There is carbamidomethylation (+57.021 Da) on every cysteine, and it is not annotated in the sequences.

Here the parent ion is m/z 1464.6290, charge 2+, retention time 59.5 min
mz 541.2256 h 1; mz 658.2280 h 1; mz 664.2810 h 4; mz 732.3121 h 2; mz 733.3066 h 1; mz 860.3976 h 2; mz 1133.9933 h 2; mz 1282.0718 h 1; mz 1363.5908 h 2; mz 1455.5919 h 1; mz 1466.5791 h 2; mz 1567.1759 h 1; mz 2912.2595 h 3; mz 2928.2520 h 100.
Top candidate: DSSSSTVTLQGQNMQTEDTSVYYCAR [low]
Matched peaks:
mz 541.2256 h 1 label ?; mz 658.2280 h 1 label ?; mz 664.2810 h 4 label b7; mz 732.3121 h 2 label y5; mz 733.3066 h 1 label ?; mz 860.3976 h 2 label b9-18; mz 1133.9933 h 2 label ?; mz 1282.0718 h 1 label ?; mz 1363.5908 h 2 label y24^2; mz 1455.5919 h 1 label ?; mz 1466.5791 h 2 label ?; mz 1567.1759 h 1 label ?; mz 2912.2595 h 3 label ?; mz 2928.2520 h 100 label precursor.

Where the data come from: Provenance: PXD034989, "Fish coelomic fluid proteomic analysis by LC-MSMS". Peptides were produced with trypsin as the protease. Source instrument: timsTOF Pro.